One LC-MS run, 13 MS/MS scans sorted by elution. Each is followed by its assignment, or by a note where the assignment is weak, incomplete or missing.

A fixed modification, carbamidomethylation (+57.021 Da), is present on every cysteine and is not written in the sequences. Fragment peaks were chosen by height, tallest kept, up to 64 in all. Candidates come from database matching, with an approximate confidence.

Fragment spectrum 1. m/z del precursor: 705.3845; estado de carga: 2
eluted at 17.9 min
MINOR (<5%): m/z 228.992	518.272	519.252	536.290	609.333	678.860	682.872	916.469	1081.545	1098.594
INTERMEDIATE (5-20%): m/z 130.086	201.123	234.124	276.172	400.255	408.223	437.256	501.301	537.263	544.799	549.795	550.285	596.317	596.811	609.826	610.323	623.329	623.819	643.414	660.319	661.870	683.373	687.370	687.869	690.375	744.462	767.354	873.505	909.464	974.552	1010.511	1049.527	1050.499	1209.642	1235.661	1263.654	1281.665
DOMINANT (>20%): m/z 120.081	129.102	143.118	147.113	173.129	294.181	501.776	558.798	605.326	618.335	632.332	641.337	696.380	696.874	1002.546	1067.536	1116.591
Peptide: SLK[Methyl]GTK[Methyl]TEENFK
How sure: fairly confident, 90%
Alternatives: -
Ions assigned: 120.081 -> imm F, 129.102 -> y1-H2O, 130.086 -> y1-NH3, 147.113 -> y1, 173.129 -> a2, 201.123 -> b2, 276.172 -> y2-H2O, 294.181 -> y2, 400.255 -> b4, 408.223 -> y3, 437.256 -> b8++, 501.301 -> b5, 501.776 -> b9++, 519.252 -> y4-H2O, 537.263 -> y4, 549.795 -> b10-H2O++, 550.285 -> b10-NH3++, 558.798 -> b10++, 596.317 -> y10-H2O++, 596.811 -> y10-NH3++, 605.326 -> y10++, 623.329 -> b11-H2O++, 623.819 -> b11-NH3++, 632.332 -> b11++, 643.414 -> b6, 661.870 -> y11++, 696.380 -> parent-H2O++, 696.874 -> parent-NH3++, 744.462 -> b7, 767.354 -> y6, 873.505 -> b8, 909.464 -> y7, 974.552 -> a9, 1002.546 -> b9, 1010.511 -> y8, 1049.527 -> y9-H2O, 1050.499 -> y9-NH3, 1067.536 -> y9, 1116.591 -> b10, 1209.642 -> y10, 1235.661 -> a11, 1263.654 -> b11

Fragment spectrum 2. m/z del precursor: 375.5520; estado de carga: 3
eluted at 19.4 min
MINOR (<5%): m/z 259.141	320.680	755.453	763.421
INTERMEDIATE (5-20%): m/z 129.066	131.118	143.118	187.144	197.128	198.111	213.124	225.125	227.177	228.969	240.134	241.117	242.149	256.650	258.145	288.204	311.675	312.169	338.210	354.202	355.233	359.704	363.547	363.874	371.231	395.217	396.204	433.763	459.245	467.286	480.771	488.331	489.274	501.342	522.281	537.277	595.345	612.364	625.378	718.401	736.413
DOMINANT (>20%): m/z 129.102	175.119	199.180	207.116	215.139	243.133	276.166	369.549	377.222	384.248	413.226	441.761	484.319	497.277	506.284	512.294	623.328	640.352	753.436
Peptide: IEDK[Methyl]HSILR
How sure: fairly confident, 85%
Alternatives: -
Ions assigned: 175.119 -> y1, 215.139 -> a2, 225.125 -> b2-H2O, 243.133 -> b2, 288.204 -> y2, 369.549 -> parent-H2O+++, 384.248 -> y6++, 441.761 -> y7++, 497.277 -> y8-H2O++, 506.284 -> y8++, 625.378 -> y5

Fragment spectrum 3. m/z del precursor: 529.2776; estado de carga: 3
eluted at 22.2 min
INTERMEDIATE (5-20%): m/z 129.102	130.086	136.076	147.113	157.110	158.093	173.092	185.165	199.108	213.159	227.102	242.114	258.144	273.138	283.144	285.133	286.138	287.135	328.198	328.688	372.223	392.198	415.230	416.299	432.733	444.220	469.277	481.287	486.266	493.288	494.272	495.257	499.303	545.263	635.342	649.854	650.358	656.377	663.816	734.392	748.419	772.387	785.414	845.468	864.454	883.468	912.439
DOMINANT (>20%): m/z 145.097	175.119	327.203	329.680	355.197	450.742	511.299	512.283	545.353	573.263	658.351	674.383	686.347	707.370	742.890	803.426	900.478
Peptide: TADREIPEEER[Methyl]VK
How sure: tentative, 60%
Alternatives: TADREIPEE[Methyl]ERVK (doubtful, 10%); TADREIPEEE[Methyl]RVK (doubtful, 10%)
Localization is not certain.
Ions assigned (top candidate): 129.102 -> y1-H2O, 130.086 -> y1-NH3, 145.097 -> a2, 147.113 -> y1, 173.092 -> b2, 199.108 -> internal PE-CO, 227.102 -> internal PE, 287.135 -> b5++, 328.688 -> y5-H2O++, 416.299 -> y3, 444.220 -> b4, 450.742 -> y7++, 573.263 -> b5, 649.854 -> y10++, 650.358 -> y10++ iso1, 656.377 -> y5-H2O, 658.351 -> a6, 674.383 -> y5, 686.347 -> b6, 707.370 -> y11++, 742.890 -> y12++, 785.414 -> y6-H2O, 803.426 -> y6, 900.478 -> y7, 912.439 -> b8

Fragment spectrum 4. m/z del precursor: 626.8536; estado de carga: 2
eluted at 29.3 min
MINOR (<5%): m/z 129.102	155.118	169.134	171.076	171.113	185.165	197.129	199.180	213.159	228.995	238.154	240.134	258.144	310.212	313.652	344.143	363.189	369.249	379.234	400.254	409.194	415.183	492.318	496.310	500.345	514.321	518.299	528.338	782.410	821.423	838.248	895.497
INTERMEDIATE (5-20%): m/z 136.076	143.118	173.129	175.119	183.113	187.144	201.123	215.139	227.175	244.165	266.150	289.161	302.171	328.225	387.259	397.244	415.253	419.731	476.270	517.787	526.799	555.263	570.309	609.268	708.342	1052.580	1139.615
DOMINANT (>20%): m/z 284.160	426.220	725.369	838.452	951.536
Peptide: GLSVLHVNSTPK via the M+1 peak
How sure: doubtful, 25%
Alternatives: -
Ions assigned: 129.102 -> y1-H2O, 143.118 -> a2, 171.113 -> b2, 240.134 -> b3-H2O, 244.165 -> y2, 258.144 -> b3, 782.410 -> y7, 895.497 -> y8

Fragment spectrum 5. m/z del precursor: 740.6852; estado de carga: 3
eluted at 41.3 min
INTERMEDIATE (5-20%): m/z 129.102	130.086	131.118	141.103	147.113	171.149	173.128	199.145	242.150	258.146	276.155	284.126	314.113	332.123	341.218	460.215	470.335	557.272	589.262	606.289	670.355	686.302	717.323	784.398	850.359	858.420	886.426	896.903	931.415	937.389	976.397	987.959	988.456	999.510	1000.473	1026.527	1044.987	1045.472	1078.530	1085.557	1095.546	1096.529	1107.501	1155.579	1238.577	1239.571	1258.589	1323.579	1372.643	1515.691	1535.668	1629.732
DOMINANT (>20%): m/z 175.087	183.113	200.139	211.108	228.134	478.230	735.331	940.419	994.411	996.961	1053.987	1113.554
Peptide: INLSTRPDESIGSDEQW[Oxidation]EK
How sure: fairly confident, 90%
Alternatives: -
Ions assigned: 129.102 -> y1-H2O, 130.086 -> y1-NH3, 147.113 -> y1, 200.139 -> a2, 211.108 -> b2-NH3, 228.134 -> b2, 258.146 -> y2-H2O, 276.155 -> y2, 314.113 -> internal W[Oxidation]E-H2O, 332.123 -> internal W[Oxidation]E, 341.218 -> b3, 460.215 -> y3-H2O, 478.230 -> y3, 589.262 -> y4-NH3, 606.289 -> y4, 717.323 -> y5-H2O, 735.331 -> y5, 850.359 -> y6, 896.903 -> y15++, 931.415 -> y16-H2O++, 937.389 -> y7, 940.419 -> y16++, 976.397 -> y8-H2O, 987.959 -> y17-H2O++, 988.456 -> y17-NH3++, 994.411 -> y8, 996.961 -> y17++, 1026.527 -> b9, 1044.987 -> y18-H2O++, 1045.472 -> y18-NH3++, 1053.987 -> y18++, 1085.557 -> a10, 1095.546 -> b10-H2O, 1096.529 -> b10-NH3, 1107.501 -> y9, 1113.554 -> b10, 1323.579 -> y11

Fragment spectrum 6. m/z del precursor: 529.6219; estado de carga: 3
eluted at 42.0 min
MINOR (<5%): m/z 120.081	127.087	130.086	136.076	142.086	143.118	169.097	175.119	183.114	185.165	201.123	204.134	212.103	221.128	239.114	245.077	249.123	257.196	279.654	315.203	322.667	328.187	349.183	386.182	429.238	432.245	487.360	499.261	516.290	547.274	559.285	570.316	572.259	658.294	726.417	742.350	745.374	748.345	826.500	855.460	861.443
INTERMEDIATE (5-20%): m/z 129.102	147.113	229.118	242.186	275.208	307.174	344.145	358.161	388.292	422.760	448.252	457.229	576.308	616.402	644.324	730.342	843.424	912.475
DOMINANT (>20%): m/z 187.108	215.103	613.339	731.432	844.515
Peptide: EFAEK[Methyl]ELLPNVQR
How sure: doubtful, 20%
Alternatives: EFAE[Methyl]KELLPNVQR (doubtful, 5%); E[Methyl]FAEKELLPNVQR (doubtful, 5%); EFAEKE[Methyl]LLPNVQR (doubtful, 5%)
Localization is not certain.
Ions assigned (top candidate): 120.081 -> imm F, 175.119 -> y1, 249.123 -> a2, 307.174 -> y5++, 499.261 -> y4-NH3, 516.290 -> y4, 613.339 -> y5, 726.417 -> y6, 730.342 -> b6-H2O, 748.345 -> b6, 843.424 -> b7-H2O, 861.443 -> b7

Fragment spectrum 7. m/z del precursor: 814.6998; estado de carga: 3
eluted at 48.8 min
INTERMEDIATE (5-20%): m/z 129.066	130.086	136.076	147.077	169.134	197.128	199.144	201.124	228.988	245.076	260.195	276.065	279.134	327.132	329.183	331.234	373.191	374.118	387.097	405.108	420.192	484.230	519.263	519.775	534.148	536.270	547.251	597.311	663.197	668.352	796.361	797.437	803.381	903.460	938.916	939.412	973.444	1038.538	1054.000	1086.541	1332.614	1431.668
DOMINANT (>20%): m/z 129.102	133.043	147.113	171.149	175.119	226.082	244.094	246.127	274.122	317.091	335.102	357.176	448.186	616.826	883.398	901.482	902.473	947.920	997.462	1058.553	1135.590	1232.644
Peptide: SSCLVECDEEPPHPMNIDAIK via the M+1 peak
How sure: confident, 99%
Alternatives: -
Ions assigned: 129.102 -> y1-H2O, 130.086 -> y1-NH3, 133.043 -> imm C(cam), 147.077 -> a2, 147.113 -> y1, 245.076 -> internal DE, 246.127 -> internal CL-CO, 260.195 -> y2, 274.122 -> internal CL, 276.065 -> internal CD, 317.091 -> b3-H2O, 331.234 -> y3, 335.102 -> b3, 373.191 -> internal CLV, 374.118 -> internal DEE, 387.097 -> internal ECD-H2O, 405.108 -> internal ECD, 420.192 -> a4, 448.186 -> b4, 519.263 -> a5, 519.775 -> y9++, 534.148 -> internal ECDE, 547.251 -> b5, 616.826 -> y11++, 803.381 -> y14++, 883.398 -> y15++, 901.482 -> y8, 938.916 -> y16-H2O++, 939.412 -> y16-NH3++, 947.920 -> y16++, 997.462 -> y17++, 1038.538 -> y9, 1054.000 -> y18++, 1135.590 -> y10, 1232.644 -> y11

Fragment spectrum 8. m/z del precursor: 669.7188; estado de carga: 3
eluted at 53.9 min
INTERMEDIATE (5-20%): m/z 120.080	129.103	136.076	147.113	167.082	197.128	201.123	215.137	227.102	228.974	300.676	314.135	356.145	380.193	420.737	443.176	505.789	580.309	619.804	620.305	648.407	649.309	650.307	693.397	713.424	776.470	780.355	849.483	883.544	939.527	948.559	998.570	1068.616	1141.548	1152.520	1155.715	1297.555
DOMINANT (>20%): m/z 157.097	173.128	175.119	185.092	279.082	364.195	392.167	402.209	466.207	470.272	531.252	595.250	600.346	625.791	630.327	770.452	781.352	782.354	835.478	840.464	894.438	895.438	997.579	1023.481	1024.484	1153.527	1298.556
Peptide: RMAPTAPLVANLGLPQVTR via the M+2 peak
How sure: fairly confident, 90%
Alternatives: -
Ions assigned: 175.119 -> y1, 300.676 -> y5++, 600.346 -> y5, 713.424 -> y6, 770.452 -> y7, 883.544 -> y8, 997.579 -> y9, 1068.616 -> y10

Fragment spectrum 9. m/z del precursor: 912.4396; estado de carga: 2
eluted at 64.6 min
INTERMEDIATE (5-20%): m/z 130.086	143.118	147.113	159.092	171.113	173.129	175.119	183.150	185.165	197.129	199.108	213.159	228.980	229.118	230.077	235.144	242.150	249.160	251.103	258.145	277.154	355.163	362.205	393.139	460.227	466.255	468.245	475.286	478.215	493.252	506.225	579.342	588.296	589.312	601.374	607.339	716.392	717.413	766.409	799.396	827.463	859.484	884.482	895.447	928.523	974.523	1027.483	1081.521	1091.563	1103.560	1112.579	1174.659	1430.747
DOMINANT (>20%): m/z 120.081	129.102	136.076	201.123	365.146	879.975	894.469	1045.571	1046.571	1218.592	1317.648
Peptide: GGDYLVDQDAAELLSEK via the M+1 peak
How sure: fairly confident, 90%
Alternatives: -
Ions assigned: 129.102 -> y1-H2O, 130.086 -> y1-NH3, 136.076 -> imm Y, 147.113 -> y1, 230.077 -> b3, 258.145 -> y2-H2O, 365.146 -> a4, 393.139 -> b4, 506.225 -> b5, 1103.560 -> y10, 1218.592 -> y11, 1317.648 -> y12, 1430.747 -> y13

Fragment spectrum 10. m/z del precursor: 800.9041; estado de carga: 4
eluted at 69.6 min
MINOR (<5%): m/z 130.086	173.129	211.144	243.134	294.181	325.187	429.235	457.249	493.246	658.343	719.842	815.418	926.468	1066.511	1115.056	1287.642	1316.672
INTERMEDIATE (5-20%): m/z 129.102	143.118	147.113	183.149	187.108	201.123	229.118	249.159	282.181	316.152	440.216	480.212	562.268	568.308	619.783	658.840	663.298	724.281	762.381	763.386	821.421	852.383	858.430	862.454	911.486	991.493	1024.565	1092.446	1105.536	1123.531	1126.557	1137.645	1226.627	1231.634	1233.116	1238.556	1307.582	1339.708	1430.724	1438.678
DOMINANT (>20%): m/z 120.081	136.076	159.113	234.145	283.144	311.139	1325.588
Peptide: FYISVEPLNDKTIELISN[Deamidated]GTIKEDMDSK
How sure: confident, 99%
Alternatives: -
Ions assigned: 120.081 -> imm F, 129.102 -> y1-H2O, 130.086 -> y1-NH3, 136.076 -> imm Y, 147.113 -> y1, 159.113 -> internal SV-CO, 173.129 -> internal IS-CO, 183.149 -> internal PL-CO, 187.108 -> internal SV, 201.123 -> internal IS, 211.144 -> internal PL, 229.118 -> internal VE, 234.145 -> y2, 243.134 -> internal IE, 283.144 -> a2, 311.139 -> b2, 316.152 -> internal SVE, 325.187 -> internal PLN, 429.235 -> internal ISVE, 440.216 -> internal PLND, 480.212 -> y4, 493.246 -> b4-H2O, 562.268 -> y10++, 568.308 -> internal PLNDK, 619.783 -> y11++, 663.298 -> y12++, 719.842 -> y13++, 724.281 -> y6, 821.421 -> y22+++, 852.383 -> y7, 926.468 -> y25+++, 1066.511 -> y9, 1123.531 -> y10, 1126.557 -> y20++, 1231.634 -> y22++, 1238.556 -> y11, 1287.642 -> y23-NH3++, 1307.582 -> y12-H2O, 1325.588 -> y12, 1438.678 -> y13

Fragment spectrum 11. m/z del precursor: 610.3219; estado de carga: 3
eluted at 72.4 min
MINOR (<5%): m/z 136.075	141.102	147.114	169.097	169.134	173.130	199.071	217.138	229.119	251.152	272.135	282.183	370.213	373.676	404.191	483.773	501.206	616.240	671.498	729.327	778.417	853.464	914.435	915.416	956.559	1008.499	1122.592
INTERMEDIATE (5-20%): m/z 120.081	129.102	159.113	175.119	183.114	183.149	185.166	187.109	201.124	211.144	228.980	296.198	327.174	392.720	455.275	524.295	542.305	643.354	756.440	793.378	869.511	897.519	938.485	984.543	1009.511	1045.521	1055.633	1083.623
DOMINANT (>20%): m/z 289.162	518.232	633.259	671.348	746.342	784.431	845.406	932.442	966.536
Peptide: RNALSEILSVLN[Deamidated]NDNR
How sure: confident, 98%
Alternatives: -
Ions assigned: 159.113 -> internal SV-CO, 169.097 -> internal SV-H2O, 173.130 -> internal LS-CO, 175.119 -> y1, 183.114 -> internal LS-H2O, 187.109 -> internal SV, 201.124 -> internal LS, 229.119 -> internal LN[Deamidated], 272.135 -> y2-NH3, 289.162 -> y2, 327.174 -> b6-H2O++, 373.676 -> y6++, 392.720 -> b7++, 404.191 -> y3, 455.275 -> b4, 483.773 -> b9-H2O++, 501.206 -> y4-NH3, 518.232 -> y4, 524.295 -> b5-H2O, 542.305 -> b5, 616.240 -> y5-NH3, 633.259 -> y5, 643.354 -> a6, 671.348 -> b6, 746.342 -> y6, 756.440 -> a7, 784.431 -> b7, 845.406 -> y7, 897.519 -> b8, 914.435 -> y8-H2O, 915.416 -> y8-NH3, 932.442 -> y8, 956.559 -> a9, 966.536 -> b9-H2O, 984.543 -> b9, 1045.521 -> y9, 1083.623 -> b10

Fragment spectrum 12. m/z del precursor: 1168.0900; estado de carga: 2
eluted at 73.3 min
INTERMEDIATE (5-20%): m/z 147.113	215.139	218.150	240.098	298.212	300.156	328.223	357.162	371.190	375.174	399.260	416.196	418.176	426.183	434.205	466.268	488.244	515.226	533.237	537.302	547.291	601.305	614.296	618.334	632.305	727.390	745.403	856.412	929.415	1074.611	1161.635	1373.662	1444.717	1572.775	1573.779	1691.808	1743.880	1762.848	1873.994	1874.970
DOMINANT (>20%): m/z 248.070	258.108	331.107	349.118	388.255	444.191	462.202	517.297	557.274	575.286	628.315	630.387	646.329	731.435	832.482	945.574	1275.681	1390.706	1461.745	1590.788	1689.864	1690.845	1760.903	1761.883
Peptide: SCTLLAVEAN[Deamidated]NSEITTIEGLAK
How sure: fairly confident, 95%
Alternatives: -
Ions assigned: 147.113 -> y1, 215.139 -> internal TL, 218.150 -> y2, 248.070 -> b2, 298.212 -> internal LLA, 300.156 -> internal AVE, 328.223 -> internal TLL, 331.107 -> b3-H2O, 349.118 -> b3, 388.255 -> y4, 399.260 -> internal TLLA, 434.205 -> a4, 444.191 -> b4-H2O, 462.202 -> b4, 517.297 -> y5, 547.291 -> a5, 557.274 -> b5-H2O, 575.286 -> b5, 628.315 -> b6-H2O, 630.387 -> y6, 646.329 -> b6, 727.390 -> b7-H2O, 731.435 -> y7, 745.403 -> b7, 832.482 -> y8, 856.412 -> b8-H2O, 945.574 -> y9, 1074.611 -> y10, 1161.635 -> y11, 1275.681 -> y12, 1373.662 -> y13-NH3, 1390.706 -> y13, 1444.717 -> y14-NH3, 1461.745 -> y14, 1572.775 -> y15-H2O, 1573.779 -> y15-NH3, 1590.788 -> y15, 1689.864 -> y16, 1743.880 -> y17-NH3, 1760.903 -> y17, 1873.994 -> y18

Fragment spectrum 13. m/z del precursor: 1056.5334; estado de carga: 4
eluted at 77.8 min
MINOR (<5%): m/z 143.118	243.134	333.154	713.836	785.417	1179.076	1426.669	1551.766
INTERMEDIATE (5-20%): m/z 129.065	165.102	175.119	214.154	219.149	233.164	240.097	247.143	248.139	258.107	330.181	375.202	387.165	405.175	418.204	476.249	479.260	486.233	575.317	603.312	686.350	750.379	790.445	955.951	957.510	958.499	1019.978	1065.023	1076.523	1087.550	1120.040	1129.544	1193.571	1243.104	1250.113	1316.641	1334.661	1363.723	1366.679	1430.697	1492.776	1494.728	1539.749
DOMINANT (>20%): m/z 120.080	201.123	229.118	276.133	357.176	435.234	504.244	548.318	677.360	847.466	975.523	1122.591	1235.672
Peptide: unassigned

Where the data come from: The sample: organism: Metallosphaera javensis; material: whole cells; treatment: none (host monoculture). Proteolysis was carried out with trypsin. Acquisition details: instrument Orbitrap Exploris 480, fragmentation HCD.